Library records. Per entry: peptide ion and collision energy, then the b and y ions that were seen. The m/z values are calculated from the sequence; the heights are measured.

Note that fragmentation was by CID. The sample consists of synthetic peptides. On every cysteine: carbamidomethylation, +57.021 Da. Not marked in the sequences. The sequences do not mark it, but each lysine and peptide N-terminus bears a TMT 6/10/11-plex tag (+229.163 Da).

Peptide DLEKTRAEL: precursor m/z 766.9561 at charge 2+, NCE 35
345.197 90 b1
458.281 40 b2
472.794 20 b4²⁺
473.798 80 y6²⁺
488.283 20 y4
523.318 30 b5²⁺
538.319 90 y7²⁺
587.324 150 b3
589.330 50 y5
594.861 999 y8²⁺
601.369 210 b6²⁺
636.887 140 b7²⁺
701.409 789 b8²⁺
944.582 30 b4
946.588 100 y6
1045.629 10 b5
1075.631 30 y7
1188.715 90 y8
1201.730 20 b6

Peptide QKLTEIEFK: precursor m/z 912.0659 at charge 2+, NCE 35
358.229 110 b1
376.276 350 y1
465.313 30 b4²⁺
523.344 939 y2
529.834 130 b5²⁺
586.376 60 b6²⁺
650.897 370 b7²⁺
652.387 490 y3
715.487 500 b2
724.432 130 b8²⁺
733.455 320 y8²⁺
765.471 669 y4
828.571 390 b3
894.513 360 y5
929.618 170 b4
995.561 549 y6
1058.661 859 b5
1108.645 470 y7
1171.745 470 b6
1300.788 999 b7
1447.856 320 b8
1465.903 370 y8

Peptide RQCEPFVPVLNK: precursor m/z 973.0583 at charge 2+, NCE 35
376.276 110 y1
386.271 60 b1
490.319 150 y2
514.330 10 b2
524.266 10 b6²⁺
573.800 20 b7²⁺
603.403 180 y3
622.326 20 b8²⁺
671.861 10 b9²⁺
674.361 50 b3
702.471 30 y4
716.397 20 y10²⁺
728.403 10 b10²⁺
785.424 80 b11²⁺
799.524 999 y5
803.403 450 b4
898.592 90 y6
900.456 10 b5
1045.661 20 y7
1047.524 100 b6
1142.714 519 y8
1146.593 679 b7
1243.646 10 b8
1271.756 40 y9
1342.714 110 b9
1431.787 40 y10
1455.798 140 b10
1559.845 60 y11
1569.841 140 b11

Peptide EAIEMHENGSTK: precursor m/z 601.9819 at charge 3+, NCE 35
282.681 10 y3²⁺
359.213 30 b1
376.276 200 y1
430.250 50 b2
432.735 30 y6²⁺
470.742 659 b6²⁺
477.323 280 y2
501.264 210 y7²⁺
535.263 999 b7²⁺
543.334 110 b3
564.355 230 y3
566.785 639 y8²⁺
592.284 500 b8²⁺
620.795 180 b9²⁺
621.377 509 y4
664.311 80 b10²⁺
672.377 849 b4
687.848 30 y10²⁺
714.835 30 b11²⁺
723.366 20 y11²⁺
735.420 679 y5
803.417 659 b5
864.462 400 y6
940.476 80 b6
1001.521 30 y7

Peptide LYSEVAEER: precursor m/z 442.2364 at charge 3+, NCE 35
175.119 90 y1
217.106 110 y3²⁺
302.158 100 y5²⁺
304.162 130 y2
343.254 40 b1
366.680 100 y6²⁺
410.196 609 y7²⁺
433.204 999 y3
491.727 30 y8²⁺
504.241 879 y4
506.318 809 b2
593.350 60 b3
603.310 619 y5
722.392 50 b4
732.352 30 y6
819.384 50 y7
821.461 10 b5

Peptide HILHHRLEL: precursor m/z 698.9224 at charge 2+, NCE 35
365.732 10 b4²⁺
367.229 270 b1
434.261 40 b5²⁺
480.313 230 b2
512.312 270 b6²⁺
530.330 130 y4
568.854 210 b7²⁺
593.397 240 b3
633.375 999 b8²⁺
667.389 490 y5
730.456 210 b4
804.448 280 y6
867.515 90 b5
917.532 330 y7
1030.616 290 y8

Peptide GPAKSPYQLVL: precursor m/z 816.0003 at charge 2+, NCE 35
344.254 10 y3
450.289 30 b5²⁺
455.282 10 b3
472.313 10 y4
580.347 80 b7²⁺
588.863 20 y8²⁺
644.377 569 b8²⁺
700.919 919 b9²⁺
750.453 999 b10²⁺
899.571 40 b5
1159.688 20 b7
1176.719 10 y8
1344.809 20 y10

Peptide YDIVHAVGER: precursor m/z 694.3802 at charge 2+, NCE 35
361.183 51 y3
393.234 102 b1
429.240 384 b5²⁺
460.251 77 y4
464.758 230 b6²⁺
508.260 999 b2
514.292 128 b7²⁺
531.289 128 y5
542.803 128 b8²⁺
607.324 154 b9²⁺
621.345 333 b3
668.347 230 y6
720.413 384 b4
767.416 230 y7
857.472 179 b5
880.500 743 y8
928.509 154 b6
995.527 230 y9
1027.577 102 b7
1084.599 26 b8
1213.641 154 b9

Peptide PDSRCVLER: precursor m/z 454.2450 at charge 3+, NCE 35
175.119 110 y1
304.162 20 y2
343.195 30 b4²⁺
416.727 20 y6²⁺
417.246 70 y3
423.210 30 b5²⁺
442.250 999 b2
460.243 440 y7²⁺
472.745 20 b6²⁺
516.314 50 y4
517.756 10 y8²⁺
529.282 50 b3
593.808 150 b8²⁺
676.345 80 y5

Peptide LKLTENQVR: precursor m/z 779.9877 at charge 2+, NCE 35
274.187 20 y2
343.254 100 b1
402.246 40 y3
457.826 60 b4²⁺
516.289 859 y4
522.347 110 b5²⁺
579.368 110 b6²⁺
608.864 280 y8²⁺
643.398 999 b7²⁺
645.331 80 y5
692.932 609 b8²⁺
700.512 450 b2
746.379 260 y6
813.596 140 b3
859.463 280 y7
914.644 100 b4
1043.687 729 b5
1157.729 110 b6
1216.721 300 y8
1285.788 230 b7
1384.856 450 b8

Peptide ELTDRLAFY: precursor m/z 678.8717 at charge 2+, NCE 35
329.150 140 y2
359.213 240 b1
392.703 10 y6²⁺
400.187 30 y3
422.740 370 b5²⁺
443.227 20 y7²⁺
472.297 170 b2
479.282 100 b6²⁺
499.769 30 y8²⁺
513.271 10 y4
514.801 380 b7²⁺
573.345 190 b3
588.335 999 b8²⁺
669.372 849 y5
688.371 729 b4
784.399 80 y6
844.473 30 b5
885.446 140 y7
957.557 10 b6
998.531 300 y8
1028.594 100 b7
1175.662 30 b8

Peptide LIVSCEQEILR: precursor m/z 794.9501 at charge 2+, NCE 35
288.203 40 y2
343.254 679 b1
401.287 220 y3
456.338 699 b2
474.234 40 y7²⁺
530.330 70 y4
555.407 579 b3
623.827 10 y10²⁺
642.439 230 b4
658.388 440 y5
787.431 90 y6
802.469 120 b5
931.512 310 b6
947.461 230 y7
1034.494 879 y8
1059.571 120 b7
1133.562 999 y9
1188.613 410 b8
1246.646 889 y10
1301.697 240 b9
1414.781 210 b10